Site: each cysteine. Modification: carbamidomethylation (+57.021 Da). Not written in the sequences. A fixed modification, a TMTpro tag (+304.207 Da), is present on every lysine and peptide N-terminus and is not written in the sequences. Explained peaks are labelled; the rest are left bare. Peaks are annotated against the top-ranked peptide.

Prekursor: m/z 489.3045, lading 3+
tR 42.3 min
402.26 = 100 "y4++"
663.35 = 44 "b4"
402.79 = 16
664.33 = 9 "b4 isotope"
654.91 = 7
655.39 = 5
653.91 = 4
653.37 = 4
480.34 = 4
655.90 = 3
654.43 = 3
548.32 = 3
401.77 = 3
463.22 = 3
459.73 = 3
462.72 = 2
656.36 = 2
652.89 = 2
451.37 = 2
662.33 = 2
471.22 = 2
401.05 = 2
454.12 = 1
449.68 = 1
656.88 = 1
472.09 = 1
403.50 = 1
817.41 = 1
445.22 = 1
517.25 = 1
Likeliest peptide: AATDVRPK (highly likely)
Modified residues: only the fixed ones | Molecular formula: C52[13C]14H114N14[15N]4O18 | Source protein: Large ribosomal subunit protein bL33 (rpmG, A0A291QE50)

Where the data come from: Sample from Streptomyces formicae. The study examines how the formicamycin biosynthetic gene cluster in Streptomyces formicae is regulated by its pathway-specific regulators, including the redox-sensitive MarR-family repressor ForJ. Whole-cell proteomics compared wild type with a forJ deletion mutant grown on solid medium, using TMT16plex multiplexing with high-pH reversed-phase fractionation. Sample conditions: material: whole-cell biomass; medium: SFM agar; time: 5 days growth. The digesting enzyme was trypsin. Fragment spectra were generated by CID and measured on Orbitrap Eclipse. MS2 resolution: low (0.5 m/z tolerance).